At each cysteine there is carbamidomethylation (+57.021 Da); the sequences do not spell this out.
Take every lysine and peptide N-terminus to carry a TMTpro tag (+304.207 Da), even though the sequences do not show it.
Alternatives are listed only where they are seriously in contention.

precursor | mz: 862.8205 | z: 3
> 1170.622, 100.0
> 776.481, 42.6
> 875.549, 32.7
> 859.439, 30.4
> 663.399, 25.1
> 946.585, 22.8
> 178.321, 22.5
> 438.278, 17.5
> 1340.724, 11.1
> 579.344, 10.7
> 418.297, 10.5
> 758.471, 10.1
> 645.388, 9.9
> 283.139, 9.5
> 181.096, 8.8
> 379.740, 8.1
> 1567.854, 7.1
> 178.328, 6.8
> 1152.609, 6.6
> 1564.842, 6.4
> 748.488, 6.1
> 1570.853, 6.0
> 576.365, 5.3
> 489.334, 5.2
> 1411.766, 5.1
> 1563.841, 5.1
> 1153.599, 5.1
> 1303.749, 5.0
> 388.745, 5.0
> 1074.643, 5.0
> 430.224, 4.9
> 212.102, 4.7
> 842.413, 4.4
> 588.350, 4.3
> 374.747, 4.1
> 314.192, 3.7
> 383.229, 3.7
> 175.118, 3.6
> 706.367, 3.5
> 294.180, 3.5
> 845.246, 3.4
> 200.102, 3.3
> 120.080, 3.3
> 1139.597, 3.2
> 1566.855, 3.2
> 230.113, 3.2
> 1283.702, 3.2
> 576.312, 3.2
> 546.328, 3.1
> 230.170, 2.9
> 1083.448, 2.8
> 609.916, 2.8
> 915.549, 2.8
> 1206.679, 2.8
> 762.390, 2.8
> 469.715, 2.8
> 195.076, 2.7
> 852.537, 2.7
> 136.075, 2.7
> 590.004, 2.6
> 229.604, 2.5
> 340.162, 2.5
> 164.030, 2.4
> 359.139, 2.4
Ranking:
1) IASSIVAQTAGIPTLPWSGSGLR | 99%
Mods: only the fixed ones
Mass error: -4.1 ppm
Bonds covered: 16 of 22
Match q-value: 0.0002
Taxon: Homo sapiens
Residues whose order the peaks leave open: P13-L15, S18-L22
Matched peaks:
175.118 y1
200.102 int. AQ
212.102 int. QT-H2O
230.113 int. QT
418.297 b1
430.224 y8^2+
489.334 b2
576.312 y6
576.365 b3
645.388 b4-H2O
663.399 b4
748.488 a5
758.471 b5-H2O
762.390 y7
776.481 b5
842.413 y8-NH3
859.439 y8
875.549 b6
946.585 b7
1074.643 b8
1152.609 y11-H2O
1153.599 y11-NH3
1170.622 y11
1283.702 y12
1303.749 b11
1340.724 y13
1411.766 y14

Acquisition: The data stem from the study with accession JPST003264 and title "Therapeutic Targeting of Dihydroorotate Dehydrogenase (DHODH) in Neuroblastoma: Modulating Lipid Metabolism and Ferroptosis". Organism(s): Homo sapiens. Cells lysed in SDC/SLS phase-transfer buffer, reduced, alkylated, Lys-C/trypsin digested, TMTpro 18-plex labelled, pooled, high-pH reversed-phase fractionated into 8 fractions; nano-LC C18 50 min gradient, Orbitrap Fusion Lumos DDA HCD MS2. Experimental condition: strain: SK-N-BE(2)C; material: cells; medium: DMEM with 10% fetal bovine serum; mixed conditions: Regorafenib vs DMSO vehicle, DHODH shRNA knockdown vs LacZ control; fraction: fraction 7. The proteins underwent trypsin digestion. Acquisition details: instrument Orbitrap Fusion Lumos, fragmentation HCD.